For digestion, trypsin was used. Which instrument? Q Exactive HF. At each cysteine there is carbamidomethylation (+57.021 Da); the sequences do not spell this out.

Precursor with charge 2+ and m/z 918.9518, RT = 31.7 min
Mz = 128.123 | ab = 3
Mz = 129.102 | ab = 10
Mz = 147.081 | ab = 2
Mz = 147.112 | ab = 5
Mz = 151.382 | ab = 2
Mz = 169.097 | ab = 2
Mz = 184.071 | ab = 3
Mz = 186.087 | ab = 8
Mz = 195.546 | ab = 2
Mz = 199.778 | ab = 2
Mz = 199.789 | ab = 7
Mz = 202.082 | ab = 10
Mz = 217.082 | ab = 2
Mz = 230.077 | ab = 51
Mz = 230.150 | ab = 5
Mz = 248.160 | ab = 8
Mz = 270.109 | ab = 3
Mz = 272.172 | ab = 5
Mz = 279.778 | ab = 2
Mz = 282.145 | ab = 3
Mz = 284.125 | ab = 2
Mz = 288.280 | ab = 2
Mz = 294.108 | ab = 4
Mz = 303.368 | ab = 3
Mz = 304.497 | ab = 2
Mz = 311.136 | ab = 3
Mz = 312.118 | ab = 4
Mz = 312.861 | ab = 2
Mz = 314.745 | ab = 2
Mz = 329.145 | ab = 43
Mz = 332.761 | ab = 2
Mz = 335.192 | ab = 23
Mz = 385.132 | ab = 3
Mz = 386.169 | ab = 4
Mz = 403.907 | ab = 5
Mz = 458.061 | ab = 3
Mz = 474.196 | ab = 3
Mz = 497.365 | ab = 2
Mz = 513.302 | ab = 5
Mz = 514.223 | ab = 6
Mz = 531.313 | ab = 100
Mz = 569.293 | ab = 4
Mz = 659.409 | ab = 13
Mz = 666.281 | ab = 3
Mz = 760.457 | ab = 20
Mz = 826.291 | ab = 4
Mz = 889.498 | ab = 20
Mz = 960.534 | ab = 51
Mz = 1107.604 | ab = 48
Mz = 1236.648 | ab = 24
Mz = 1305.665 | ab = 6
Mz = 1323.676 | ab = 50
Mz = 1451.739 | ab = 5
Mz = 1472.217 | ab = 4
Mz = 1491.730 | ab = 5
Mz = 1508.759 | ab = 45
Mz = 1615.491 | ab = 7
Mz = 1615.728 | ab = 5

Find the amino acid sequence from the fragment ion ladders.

Precursor neutral mass is 1835.889 Da (m/z 918.9518, charge state 2+).

From the C-terminus, the y series, with water plus one proton (19.018) as its origin:
y1 147.112: +128.094 = K
y2 248.160: +101.048 = T
y3 335.192: +87.032 = S
y5 531.313: +196.121 = possibly P + V (order not shown)
y6 659.409: +128.096 = K
y7 760.457: +101.048 = T
y8 889.498: +129.041 = E
y9 960.534: +71.036 = A
y10 1107.604: +147.070 = F
y11 1236.648: +129.044 = E
y12 1323.676: +87.028 = S
y13 1451.739: +128.063 = Q
y14 1508.759: +57.020 = G
Gap between the last y ion and the whole peptide (MH+): 328.14 = a gap, not read here

b series, reading in from the N-terminus, initial value a proton (1.007):
b2 230.077: +229.070 = possibly D + N (order not shown)
b3 329.145: +99.068 = V
b4 386.169: +57.024 = G
b5 514.223: +128.054 = Q

Result: (229.070 Da)VGQSEFAETK(196.121 Da)STK, incomplete where a mass is shown.

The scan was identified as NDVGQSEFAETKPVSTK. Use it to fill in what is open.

ND accounts for the 229.070 gap (calc. 229.070).
PV accounts for the 196.121 gap (calc. 196.121).
Whole peptide: calculated 1835.890 Da, measured 1835.889.

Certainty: very strong, 99%
Ion assignments: 531.313 [y5]; 230.077 [b2]; 960.534 [y9]; 1323.676 [y12]; 1107.604 [y10]; 1508.759 [y14]; 329.145 [b3]; 1236.648 [y11]; 335.192 [y3]; 760.457 [y7]; 889.498 [y8]; 659.409 [y6]; 202.082 [a2]; 129.102 [y1-H2O]; 248.160 [y2]; 186.087 [internal GQ]; 514.223 [b5]; 1305.665 [y12-H2O]; 513.302 [y5-H2O]; 147.112 [y1]; 1491.730 [y14-NH3]; 230.150 [y2-H2O]; 1451.739 [y13]; 386.169 [b4]; 312.118 [b3-NH3]; 311.136 [b3-H2O]; 217.082 [internal SE]